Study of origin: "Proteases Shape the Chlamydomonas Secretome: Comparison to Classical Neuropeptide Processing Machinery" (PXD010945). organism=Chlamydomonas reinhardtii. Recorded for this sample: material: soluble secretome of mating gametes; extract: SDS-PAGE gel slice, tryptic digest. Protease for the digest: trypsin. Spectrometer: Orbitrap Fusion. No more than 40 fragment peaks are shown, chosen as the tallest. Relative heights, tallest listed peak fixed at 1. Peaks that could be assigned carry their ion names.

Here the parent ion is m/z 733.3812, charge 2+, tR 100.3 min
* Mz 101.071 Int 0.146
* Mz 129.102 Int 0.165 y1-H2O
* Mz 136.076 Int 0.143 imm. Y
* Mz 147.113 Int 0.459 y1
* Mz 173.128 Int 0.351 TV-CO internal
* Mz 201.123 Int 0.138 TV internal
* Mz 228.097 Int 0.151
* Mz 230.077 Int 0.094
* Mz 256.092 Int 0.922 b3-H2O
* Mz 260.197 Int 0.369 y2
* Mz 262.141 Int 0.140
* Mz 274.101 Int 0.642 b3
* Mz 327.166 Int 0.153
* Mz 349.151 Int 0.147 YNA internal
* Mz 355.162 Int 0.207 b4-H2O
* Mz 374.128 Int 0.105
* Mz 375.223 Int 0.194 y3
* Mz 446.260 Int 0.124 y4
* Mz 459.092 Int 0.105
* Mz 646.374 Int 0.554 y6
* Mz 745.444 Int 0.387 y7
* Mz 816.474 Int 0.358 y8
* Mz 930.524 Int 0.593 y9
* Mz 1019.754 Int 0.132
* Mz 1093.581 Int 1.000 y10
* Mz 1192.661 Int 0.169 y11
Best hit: DGTVYNAVSLADLK
Probability: 99%
Also possible: none close
Calculated monoisotopic mass: 1464.7460 Da; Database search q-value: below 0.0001; Order not fixed by the main ion series: D1-T3, S9-L10